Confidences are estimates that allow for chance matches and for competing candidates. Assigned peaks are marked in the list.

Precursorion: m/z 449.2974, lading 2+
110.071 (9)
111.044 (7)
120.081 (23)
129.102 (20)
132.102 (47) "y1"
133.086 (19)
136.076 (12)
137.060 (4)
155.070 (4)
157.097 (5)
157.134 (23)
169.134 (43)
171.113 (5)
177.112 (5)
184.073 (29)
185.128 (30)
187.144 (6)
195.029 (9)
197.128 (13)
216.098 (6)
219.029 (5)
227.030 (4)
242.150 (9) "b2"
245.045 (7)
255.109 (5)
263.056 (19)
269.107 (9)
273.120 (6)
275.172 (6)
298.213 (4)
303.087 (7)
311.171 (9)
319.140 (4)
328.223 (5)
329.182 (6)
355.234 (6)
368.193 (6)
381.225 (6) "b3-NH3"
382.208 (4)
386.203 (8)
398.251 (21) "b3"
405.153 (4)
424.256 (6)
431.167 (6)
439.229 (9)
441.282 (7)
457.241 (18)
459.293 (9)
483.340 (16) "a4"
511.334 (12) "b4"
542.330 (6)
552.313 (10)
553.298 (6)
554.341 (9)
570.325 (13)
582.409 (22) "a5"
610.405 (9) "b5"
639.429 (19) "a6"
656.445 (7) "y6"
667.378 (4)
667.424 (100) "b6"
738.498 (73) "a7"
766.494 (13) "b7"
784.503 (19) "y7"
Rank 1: IQRIVGVL - very high
Modified residues: none | Mass error: -0.5 ppm | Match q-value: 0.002 | From protein: Circadian-associated transcriptional repressor (CIART, Q8N365) | Organism: Homo sapiens | Residues the ladder does not order: none

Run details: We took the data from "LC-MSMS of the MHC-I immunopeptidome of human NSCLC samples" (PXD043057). Material from Homo sapiens was analysed. Recorded for this sample: material: lung tumor tissue; clinical group: non-small cell lung carcinoma; extract: MHC class I immunoprecipitation (W6/32), eluted peptides. No protease step here; the peptides were measured undigested. The spectra were recorded on orbitrap.